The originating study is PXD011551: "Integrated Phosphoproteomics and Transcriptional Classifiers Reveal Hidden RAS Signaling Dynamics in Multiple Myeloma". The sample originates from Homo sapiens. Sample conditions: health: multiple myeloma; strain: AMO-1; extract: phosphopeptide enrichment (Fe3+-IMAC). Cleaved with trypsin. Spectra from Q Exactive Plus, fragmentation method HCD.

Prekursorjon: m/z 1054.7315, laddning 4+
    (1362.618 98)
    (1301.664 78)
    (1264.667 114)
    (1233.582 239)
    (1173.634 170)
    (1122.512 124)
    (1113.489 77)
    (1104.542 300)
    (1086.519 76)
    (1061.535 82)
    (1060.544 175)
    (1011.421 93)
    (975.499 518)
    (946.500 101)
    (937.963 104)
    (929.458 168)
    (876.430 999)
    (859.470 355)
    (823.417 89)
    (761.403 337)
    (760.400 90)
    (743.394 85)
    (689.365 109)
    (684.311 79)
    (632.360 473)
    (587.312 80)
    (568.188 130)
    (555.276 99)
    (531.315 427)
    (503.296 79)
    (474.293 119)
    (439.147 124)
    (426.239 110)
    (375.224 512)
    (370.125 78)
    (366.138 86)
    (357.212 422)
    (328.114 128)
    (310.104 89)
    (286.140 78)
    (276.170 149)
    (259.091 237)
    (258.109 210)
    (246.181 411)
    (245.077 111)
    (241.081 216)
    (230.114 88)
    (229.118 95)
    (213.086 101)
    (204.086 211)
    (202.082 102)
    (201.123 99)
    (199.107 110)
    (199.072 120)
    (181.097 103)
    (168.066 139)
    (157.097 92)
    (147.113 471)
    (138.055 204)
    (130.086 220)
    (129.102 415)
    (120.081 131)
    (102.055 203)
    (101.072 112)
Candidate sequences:
1) FKVQGEAVSNIQENTQTPTVQEES(ph)EEEEVDETGVEVK | low
2) FKVQGEAVSNIQENTQTPT(ph)VQEESEEEEVDETGVEVK | very low
3) FKVQGEAVSNIQENTQT(ph)PTVQEESEEEEVDETGVEVK | very low
Organism: Homo sapiens
Measured neutral mass: 4214.897 Da
Assigned peaks for the leading candidate: 147.113 (y1) | 246.181 (y2) | 375.224 (y3) | 474.293 (y4) | 531.315 (y5) | 632.360 (y6) | 761.403 (y7) | 876.430 (y8) | 975.499 (y9) | 1104.542 (y10) | 1233.582 (y11) | 1362.618 (y12) | 276.170 (b2) | 503.296 (b4) | 689.365 (b6) | 760.400 (b7) | 859.470 (b8) | 946.500 (b9) | 1060.544 (b10) | 1173.634 (b11) | 587.312 (b11++) | 823.417 (b15++) | 937.963 (b17++) | 129.102 (y1-H2O) | 130.086 (y1-NH3) | 357.212 (y3-H2O) | 743.394 (y7-H2O) | 1086.519 (y10-H2O) | 1122.512 (y20-H3PO4++) | 157.097 (internal GV) | 181.097 (internal TP-H2O) | 199.107 (internal TP) | 201.123 (internal TV) | 202.082 (internal SN) | 229.118 (internal EV) | 230.114 (internal TQ) | 241.081 (internal EE-H2O) | 245.077 (internal DE) | 258.109 (internal QE) | 259.091 (internal EE) | 286.140 (internal GVE) | 555.276 (internal PTVQE) | 101.072 (Imm-Q) | 102.055 (Imm-E) | 120.081 (Imm-F)